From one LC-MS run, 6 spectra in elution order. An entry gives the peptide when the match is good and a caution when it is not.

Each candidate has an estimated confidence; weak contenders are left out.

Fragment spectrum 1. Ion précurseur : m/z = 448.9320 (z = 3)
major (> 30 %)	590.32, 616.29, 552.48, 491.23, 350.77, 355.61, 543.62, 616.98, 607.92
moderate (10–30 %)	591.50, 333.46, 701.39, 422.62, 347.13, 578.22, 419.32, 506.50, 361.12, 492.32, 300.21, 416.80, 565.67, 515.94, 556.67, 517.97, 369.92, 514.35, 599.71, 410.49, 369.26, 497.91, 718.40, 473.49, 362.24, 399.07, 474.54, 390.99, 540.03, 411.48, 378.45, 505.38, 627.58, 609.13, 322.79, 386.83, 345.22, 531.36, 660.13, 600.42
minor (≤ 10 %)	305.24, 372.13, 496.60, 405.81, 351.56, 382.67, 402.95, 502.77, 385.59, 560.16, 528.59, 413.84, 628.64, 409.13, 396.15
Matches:
1. IKK[Carbamidomethyl]TVQVEQSK - 60%
2. IK[Carbamidomethyl]KTVQVEQSK - 10%
Same sequence; the site is what is uncertain.
Fragment ions (best match):
378.45,b6 2+
491.23,y4
552.48,y9 2+
590.32,y5
591.50,y5 isotope
616.29,y10 2+
718.40,y6

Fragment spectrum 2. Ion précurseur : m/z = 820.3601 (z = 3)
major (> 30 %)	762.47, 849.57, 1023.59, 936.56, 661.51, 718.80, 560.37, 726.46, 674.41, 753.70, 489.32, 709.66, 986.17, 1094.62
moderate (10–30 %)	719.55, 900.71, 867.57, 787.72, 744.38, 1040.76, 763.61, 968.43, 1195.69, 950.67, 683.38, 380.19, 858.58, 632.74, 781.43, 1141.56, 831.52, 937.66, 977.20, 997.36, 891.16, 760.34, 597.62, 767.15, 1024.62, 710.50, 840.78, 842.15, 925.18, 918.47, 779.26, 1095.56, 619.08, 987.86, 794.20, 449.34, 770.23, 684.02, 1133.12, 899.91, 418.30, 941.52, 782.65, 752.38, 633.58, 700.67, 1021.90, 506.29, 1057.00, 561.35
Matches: no peptide assigned

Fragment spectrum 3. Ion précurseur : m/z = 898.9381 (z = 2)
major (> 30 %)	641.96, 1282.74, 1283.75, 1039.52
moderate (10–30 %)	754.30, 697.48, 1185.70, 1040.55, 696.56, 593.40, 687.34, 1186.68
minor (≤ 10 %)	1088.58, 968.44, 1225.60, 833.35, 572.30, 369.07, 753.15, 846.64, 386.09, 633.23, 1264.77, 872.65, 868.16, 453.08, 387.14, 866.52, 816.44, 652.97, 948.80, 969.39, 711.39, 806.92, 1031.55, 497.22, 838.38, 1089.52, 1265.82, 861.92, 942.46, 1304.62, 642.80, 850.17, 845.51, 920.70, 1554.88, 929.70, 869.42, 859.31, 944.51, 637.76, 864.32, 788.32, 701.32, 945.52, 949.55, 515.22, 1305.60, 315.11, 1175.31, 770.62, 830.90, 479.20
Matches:
1. [Formyl]-TQEQPPGSKEDSVAAPK - 75%
2. T[Formyl]QEQPPGSKEDSVAAPK - 10%
Same sequence; the site is what is uncertain.
Fragment ions (best match):
315.11,y3
369.07,b3-H2O
386.09,y4
497.22,b4-H2O
515.22,b4
572.30,y6
593.40,y12 2+
641.96,y13 2+
687.34,y7
770.62,y15 2+
816.44,y8
944.51,y9
1031.55,y10
1088.58,y11
1089.52,y11 isotope
1185.70,y12
1186.68,y12 isotope
1225.60,b11
1264.77,y13-H2O
1265.82,y13-H2O isotope
1282.74,y13
1283.75,y13 isotope

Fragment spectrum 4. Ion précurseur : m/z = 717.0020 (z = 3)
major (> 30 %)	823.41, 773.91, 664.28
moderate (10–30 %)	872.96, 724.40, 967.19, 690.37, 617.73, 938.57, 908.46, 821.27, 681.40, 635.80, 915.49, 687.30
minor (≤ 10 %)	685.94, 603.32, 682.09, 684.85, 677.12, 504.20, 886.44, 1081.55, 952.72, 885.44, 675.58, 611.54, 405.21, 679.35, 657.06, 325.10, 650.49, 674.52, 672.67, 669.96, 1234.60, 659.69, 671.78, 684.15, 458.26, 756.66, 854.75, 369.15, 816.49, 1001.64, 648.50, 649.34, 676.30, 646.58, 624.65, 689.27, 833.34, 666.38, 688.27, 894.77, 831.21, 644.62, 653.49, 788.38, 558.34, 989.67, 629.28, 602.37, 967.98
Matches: unknown

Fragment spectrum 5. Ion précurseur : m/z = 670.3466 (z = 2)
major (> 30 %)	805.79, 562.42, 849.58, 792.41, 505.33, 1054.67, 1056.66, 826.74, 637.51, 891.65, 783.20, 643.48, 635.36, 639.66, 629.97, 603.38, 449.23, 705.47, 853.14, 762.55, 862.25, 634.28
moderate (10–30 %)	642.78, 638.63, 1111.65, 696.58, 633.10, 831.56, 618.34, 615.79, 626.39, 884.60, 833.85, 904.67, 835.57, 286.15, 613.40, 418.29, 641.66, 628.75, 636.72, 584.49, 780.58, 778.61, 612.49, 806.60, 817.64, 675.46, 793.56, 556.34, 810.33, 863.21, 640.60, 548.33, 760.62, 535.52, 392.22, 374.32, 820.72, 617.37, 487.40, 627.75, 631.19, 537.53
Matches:
1. VE[Carbamidomethyl]YVSSLGSSVR - 40%
2. [Carbamidomethyl]-VEYVSSLGSSVR - 30%
Same sequence; the site is what is uncertain.
Fragment ions (best match):
286.15,b2
449.23,b3
505.33,y5
548.33,b4
617.37,b5-H2O
618.34,y6
635.36,b5
705.47,y7
792.41,y8
793.56,y8 isotope
835.57,b7
891.65,y9
1054.67,y10

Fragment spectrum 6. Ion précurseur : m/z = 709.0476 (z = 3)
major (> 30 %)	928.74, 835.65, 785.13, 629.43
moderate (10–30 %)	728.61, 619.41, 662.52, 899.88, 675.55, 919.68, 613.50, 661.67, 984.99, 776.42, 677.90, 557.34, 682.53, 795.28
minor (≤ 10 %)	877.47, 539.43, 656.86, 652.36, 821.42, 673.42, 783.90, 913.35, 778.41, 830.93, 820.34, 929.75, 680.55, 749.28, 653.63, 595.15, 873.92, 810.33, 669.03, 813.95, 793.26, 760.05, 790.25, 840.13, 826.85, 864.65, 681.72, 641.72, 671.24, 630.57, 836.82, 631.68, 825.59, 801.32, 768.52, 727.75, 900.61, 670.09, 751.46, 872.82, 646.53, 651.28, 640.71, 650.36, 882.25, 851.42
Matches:
1. [Formyl]-QLGETLTELKAHFPGLQSK - 80%
Fragment ions:
557.34,b5
613.50,y11 2+
629.43,y6
630.57,y6 isotope
652.36,b6-H2O
675.55,b12 2+
677.90,y12 2+
728.61,y13 2+
776.42,y7
785.13,y14 2+
835.65,y15 2+
928.74,y17 2+
984.99,y18 2+

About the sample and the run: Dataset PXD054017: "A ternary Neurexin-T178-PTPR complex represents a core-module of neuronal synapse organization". The study's record names Mus musculus and Rattus norvegicus. Recorded for this sample: material: brain membrane fraction; treatment: affinity purification with anti-RTN4R; method: Orbitrap Elite, CID top10. Digestion: trypsin. The fragment scans are low resolution (about ±0.5 m/z).